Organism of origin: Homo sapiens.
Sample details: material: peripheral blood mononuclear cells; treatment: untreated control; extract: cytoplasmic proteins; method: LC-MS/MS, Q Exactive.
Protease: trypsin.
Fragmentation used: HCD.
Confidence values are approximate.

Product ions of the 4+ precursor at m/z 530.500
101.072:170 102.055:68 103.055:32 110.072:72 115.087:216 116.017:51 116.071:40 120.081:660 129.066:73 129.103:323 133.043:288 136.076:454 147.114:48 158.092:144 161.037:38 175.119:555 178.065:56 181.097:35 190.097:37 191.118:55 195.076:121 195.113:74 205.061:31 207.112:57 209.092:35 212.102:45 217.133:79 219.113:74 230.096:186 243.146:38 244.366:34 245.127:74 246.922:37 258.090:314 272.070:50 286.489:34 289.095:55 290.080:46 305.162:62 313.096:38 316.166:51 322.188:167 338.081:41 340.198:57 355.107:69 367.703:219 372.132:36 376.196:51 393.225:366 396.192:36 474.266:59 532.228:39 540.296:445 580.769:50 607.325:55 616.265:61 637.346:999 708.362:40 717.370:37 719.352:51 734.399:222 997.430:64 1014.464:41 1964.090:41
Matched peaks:
175.119: y1
322.188: y2
393.225: y3
540.296: y4
637.346: y5
734.399: y6
367.703: y6++
212.102: b2
372.132: b3
158.092: y1-NH3
305.162: y2-NH3
376.196: y3-NH3
717.370: y6-NH3
195.076: b2-NH3
355.107: b3-NH3
191.118: internal-FA-CO
195.113: internal-PP
217.133: internal-PF-CO
219.113: internal-FA
230.096: internal-PC[Carbamidomethyl]-CO
243.146: internal-NK
245.127: internal-PF
258.090: internal-PC[Carbamidomethyl]
272.070: internal-EC[Carbamidomethyl]-H2O
289.095: internal-C[Carbamidomethyl]Q
290.080: internal-EC[Carbamidomethyl]
316.166: internal-PFA
340.198: internal-PNK
101.072: immonium Q
102.055: immonium E
120.081: immonium F
133.043: immonium C(cam)
Sequences that fit: {"NPC[Carbamidomethyl]PNKEKEC[Carbamidomethyl]QPPFAFR": 0.99}
PTMs: carbamidomethylation on C3 and carbamidomethylation on C10; Chemical formula: C92H139N27O27S2; Backbone bonds with an ion: 8 of 16; Protein: Integrin beta-2 (ITGB2, P05107); Taxon: Homo sapiens